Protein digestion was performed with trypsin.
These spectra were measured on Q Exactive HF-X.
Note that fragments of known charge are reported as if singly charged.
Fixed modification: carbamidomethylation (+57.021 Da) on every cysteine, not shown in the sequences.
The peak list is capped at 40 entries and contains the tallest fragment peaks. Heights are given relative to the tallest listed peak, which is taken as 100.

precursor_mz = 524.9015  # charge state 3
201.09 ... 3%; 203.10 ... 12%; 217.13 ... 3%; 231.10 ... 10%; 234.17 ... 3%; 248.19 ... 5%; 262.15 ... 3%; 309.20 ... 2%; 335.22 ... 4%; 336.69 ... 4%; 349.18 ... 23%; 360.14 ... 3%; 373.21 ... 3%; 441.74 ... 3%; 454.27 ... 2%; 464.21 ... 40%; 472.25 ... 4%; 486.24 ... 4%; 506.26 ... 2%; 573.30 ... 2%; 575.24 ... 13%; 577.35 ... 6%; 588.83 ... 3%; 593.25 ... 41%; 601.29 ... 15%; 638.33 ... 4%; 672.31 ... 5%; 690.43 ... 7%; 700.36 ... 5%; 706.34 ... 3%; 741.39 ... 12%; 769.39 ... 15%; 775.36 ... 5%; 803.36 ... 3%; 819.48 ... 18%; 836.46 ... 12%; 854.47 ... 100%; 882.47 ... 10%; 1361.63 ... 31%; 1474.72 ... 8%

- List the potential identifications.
  ISRDEVS[Phospho]LEDSSR
Est. probability: 0.99

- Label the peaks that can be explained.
  * 262.15 = y2
* 349.18 = y3
* 441.74 = b8-H3PO4++
* 464.21 = y4
* 472.25 = b4
* 506.26 = b9-H3PO4++
* 573.30 = a5
* 575.24 = y5-H2O
* 593.25 = y5
* 601.29 = b5
* 700.36 = b6
* 706.34 = y6
* 769.39 = b7-H3PO4
* 775.36 = y7-H3PO4
* 882.47 = b8-H3PO4
* 1361.63 = y12-H3PO4

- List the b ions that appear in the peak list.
  b4, b5 and b6.

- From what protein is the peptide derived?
  Stromal interaction molecule 2 (STIM2, Q9P246), residues 625 to 637.